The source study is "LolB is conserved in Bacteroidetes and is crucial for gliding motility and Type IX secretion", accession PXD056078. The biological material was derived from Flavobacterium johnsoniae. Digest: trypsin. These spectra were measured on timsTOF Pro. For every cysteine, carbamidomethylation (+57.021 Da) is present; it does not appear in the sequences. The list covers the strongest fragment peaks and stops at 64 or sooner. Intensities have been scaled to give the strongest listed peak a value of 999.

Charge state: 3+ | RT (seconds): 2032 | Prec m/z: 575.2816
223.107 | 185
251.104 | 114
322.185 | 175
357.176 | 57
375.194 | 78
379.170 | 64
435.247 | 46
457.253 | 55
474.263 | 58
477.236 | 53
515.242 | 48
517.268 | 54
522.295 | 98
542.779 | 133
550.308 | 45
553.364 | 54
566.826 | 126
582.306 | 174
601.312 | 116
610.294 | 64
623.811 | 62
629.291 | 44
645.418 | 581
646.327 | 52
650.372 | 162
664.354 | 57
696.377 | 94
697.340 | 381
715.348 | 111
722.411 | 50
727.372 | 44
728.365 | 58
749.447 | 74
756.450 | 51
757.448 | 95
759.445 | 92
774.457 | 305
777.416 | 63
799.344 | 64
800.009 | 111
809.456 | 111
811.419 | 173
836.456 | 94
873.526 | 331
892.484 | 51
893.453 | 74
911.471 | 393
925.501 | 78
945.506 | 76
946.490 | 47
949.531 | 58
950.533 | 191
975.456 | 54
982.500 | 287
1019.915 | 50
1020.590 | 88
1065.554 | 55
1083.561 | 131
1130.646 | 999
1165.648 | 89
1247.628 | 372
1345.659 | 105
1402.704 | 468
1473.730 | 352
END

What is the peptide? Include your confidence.
SYAGVYTATIDFCKK
Probability correct: 99%
Other possibilities: none

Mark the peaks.
y3 = 435.25 | y4 = 582.31 | y5 = 697.34 | y7 = 911.47 | y8 = 982.50 | y9 = 1083.56 | y10^2+ = 623.81 | y11 = 1345.66 | y12 = 1402.70 | y13 = 1473.73 | b2 = 251.10 | y7-H2O = 893.45 | y9-H2O = 1065.55 | y13-H2O^2+ = 728.37 | a2 = 223.11 | internal-TIDF = 477.24

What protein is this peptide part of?
Isocitrate dehydrogenase [NADP] (SAMN05444388_10679, A0A1M5PWD0), residues 380 to 394.

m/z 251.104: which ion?
The annotation at m/z 251.104 is b2, which stands for the first 2 residues (SY), charge 1+.

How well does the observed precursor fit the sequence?
Calc. m/z 575.2835, error -3.3 ppm.